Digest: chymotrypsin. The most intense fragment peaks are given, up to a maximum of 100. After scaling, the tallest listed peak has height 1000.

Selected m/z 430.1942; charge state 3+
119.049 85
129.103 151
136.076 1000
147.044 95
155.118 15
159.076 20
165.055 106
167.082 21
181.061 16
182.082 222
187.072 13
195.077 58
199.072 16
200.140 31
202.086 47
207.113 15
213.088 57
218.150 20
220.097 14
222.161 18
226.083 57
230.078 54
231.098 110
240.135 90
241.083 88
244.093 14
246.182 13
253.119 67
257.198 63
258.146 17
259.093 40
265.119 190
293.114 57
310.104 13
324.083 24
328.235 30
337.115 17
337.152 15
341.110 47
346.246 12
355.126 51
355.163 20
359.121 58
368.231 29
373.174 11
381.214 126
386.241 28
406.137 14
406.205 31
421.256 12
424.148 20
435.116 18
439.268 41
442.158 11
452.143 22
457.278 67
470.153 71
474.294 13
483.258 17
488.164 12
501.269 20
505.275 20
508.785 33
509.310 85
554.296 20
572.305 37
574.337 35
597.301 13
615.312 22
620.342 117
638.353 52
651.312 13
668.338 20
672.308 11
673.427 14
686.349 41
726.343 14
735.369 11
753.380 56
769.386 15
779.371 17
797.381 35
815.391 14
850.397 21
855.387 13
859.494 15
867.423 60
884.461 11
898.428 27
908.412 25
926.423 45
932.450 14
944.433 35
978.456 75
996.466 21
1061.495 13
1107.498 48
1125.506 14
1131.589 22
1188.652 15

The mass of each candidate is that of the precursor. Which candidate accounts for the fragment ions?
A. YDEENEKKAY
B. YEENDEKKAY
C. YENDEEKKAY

Pick B, YEENDEKKAY.

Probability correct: 99%
Peaks accounted for: immonium Y 136.076, y1+ 182.082, int. KA 200.140, int. EN-H2O 226.083, int. ND 230.078, int. EE-CO 231.098, int. EK-H2O 240.135, int. EE-H2O 241.083, int. EN 244.093, y2+ 253.119, int. KK 257.198, int. EK 258.146, int. EE 259.093, a2+ 265.119, b2+ 293.114, int. KKA 328.235, int. END-H2O 341.110, int. DEK-H2O 355.163, int. END 359.121, int. EKK-H2O 368.231, int. DEK 373.174, y3+ 381.214, int. EKK 386.241, int. EKKA 457.278, int. EEND 488.164, int. DEKK 501.269, y4+ 509.310, y5-H2O+ 620.342, y5+ 638.353, y6-H2O+ 735.369, y6+ 753.380, y7-NH3+ 850.397, y7+ 867.423, y8-H2O+ 978.456, y8+ 996.466, b9+ 1107.498, y9+ 1125.506